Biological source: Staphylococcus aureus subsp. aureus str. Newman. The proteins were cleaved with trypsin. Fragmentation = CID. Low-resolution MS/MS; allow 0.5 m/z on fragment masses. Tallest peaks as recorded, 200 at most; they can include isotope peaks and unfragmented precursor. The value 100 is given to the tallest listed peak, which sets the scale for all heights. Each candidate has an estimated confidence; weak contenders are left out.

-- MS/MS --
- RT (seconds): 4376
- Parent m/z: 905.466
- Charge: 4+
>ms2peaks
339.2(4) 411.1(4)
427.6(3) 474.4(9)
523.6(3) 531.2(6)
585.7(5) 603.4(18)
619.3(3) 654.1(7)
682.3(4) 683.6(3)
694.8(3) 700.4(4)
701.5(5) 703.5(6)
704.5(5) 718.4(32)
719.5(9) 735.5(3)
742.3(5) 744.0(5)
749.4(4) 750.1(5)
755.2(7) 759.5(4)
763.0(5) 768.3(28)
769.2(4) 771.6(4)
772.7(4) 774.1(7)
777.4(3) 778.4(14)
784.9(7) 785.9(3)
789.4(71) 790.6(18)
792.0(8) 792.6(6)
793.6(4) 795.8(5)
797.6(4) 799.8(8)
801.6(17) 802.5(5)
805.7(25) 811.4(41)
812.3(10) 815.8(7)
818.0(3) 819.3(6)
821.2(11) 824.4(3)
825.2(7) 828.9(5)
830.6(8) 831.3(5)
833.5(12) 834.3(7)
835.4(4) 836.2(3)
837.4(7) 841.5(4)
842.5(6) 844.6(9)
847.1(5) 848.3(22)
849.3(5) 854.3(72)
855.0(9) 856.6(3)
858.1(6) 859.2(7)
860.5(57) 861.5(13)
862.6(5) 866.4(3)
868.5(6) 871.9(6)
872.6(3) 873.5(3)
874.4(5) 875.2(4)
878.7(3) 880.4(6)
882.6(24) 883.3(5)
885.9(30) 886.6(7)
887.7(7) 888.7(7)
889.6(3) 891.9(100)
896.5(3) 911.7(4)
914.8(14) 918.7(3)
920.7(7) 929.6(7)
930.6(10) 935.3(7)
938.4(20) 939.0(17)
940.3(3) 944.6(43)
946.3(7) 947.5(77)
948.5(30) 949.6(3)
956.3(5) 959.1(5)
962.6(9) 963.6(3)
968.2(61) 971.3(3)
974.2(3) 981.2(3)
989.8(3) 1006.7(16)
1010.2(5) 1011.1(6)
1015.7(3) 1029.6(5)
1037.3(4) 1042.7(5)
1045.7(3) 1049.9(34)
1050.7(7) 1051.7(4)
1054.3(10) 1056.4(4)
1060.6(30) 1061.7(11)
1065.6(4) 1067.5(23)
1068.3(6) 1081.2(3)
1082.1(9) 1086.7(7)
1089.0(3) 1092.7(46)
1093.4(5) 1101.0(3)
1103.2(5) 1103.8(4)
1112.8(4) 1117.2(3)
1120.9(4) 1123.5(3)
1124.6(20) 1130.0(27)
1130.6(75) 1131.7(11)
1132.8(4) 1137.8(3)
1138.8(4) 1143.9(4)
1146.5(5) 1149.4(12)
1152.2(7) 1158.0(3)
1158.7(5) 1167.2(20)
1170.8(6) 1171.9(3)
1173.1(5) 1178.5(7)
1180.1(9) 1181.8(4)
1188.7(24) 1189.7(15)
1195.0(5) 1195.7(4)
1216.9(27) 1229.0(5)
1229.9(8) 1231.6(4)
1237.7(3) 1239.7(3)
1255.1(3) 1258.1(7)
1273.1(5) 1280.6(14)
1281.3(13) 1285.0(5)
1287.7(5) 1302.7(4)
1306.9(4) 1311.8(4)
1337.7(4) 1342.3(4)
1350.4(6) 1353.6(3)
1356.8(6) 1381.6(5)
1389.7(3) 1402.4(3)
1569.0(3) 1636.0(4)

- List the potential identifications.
  VAVEALHENSQKVENKNEIAQVGAISAADEEIGR - 99%

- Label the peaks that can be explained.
  474.4 -> y4 or y9^2+ | 603.4 -> y5 | 718.4 -> y6 | 719.5 -> y6 isotope | 768.3 -> b14^2+ | 778.4 -> b21^3+ | 789.4 -> y7 | 790.6 -> y7 isotope | 811.4 -> b22^3+ | 860.5 -> y8 | 861.5 -> y8 isotope | 891.9 -> b25^3+ | 944.6 -> b27^3+ | 947.5 -> y9 | 948.5 -> y9 isotope | 968.2 -> b28^3+ | 1060.6 -> y10 | 1061.7 -> y10 isotope | 1067.5 -> b19^2+ | 1131.7 -> y11 | 1132.8 -> y11 isotope | 1178.5 -> b11 | 1188.7 -> y12 | 1189.7 -> y12 isotope | 1280.6 -> b24^2+ | 1287.7 -> y13

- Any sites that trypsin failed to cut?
  2, located after K12 and K16.

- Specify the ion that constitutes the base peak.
  That's b25^3+ at m/z 891.9, in other words the first 25 residues (VAVEALHENSQKVENKNEIAQVGAI), charge 3+.

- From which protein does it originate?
  Chaperonin GroEL (groEL, A6QIM7), residues 125 to 158.